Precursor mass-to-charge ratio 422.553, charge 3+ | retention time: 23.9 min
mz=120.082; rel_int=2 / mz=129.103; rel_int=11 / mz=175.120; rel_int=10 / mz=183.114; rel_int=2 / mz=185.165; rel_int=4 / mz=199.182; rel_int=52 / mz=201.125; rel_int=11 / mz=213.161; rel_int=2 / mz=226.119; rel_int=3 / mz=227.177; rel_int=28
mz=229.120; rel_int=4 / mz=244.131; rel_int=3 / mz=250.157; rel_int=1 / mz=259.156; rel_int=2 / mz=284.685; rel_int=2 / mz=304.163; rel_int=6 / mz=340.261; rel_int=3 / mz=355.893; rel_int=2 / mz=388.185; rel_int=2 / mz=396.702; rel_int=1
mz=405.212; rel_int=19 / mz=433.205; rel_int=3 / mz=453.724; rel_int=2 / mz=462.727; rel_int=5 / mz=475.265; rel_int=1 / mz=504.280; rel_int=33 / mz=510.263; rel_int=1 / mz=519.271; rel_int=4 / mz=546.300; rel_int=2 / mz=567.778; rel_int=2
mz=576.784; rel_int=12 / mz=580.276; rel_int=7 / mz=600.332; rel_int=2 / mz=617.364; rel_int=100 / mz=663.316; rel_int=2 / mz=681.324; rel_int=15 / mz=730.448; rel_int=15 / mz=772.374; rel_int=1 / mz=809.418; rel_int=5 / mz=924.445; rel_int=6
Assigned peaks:
- 405.212: y6^2
- 681.324: y5
- 576.784: y9^2
- 201.125: a2
- 175.120: y1
- 580.276: y4
- 304.163: y2
- 924.445: y7
- 809.418: y6
- 462.727: y7^2
- 229.120: b2
- 519.271: y8^2
- 433.205: y3
- 567.778: y9-H2O^2
- 453.724: y7-H2O^2
- 120.082: immonium F
- 663.316: y5-H2O
- 396.702: y6-NH3^2
- 510.263: y8-H2O^2
Proposed peptide: IDLDKTFEER, very strong, 99%
Modifications: none | Explained intensity: 30% | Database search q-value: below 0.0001 | Protein: Paraslipin (C3Y92_19245, A0A4P6HPM9)

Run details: Proteolysis: trypsin. Spectra from Orbitrap Exploris 480, fragmentation method HCD.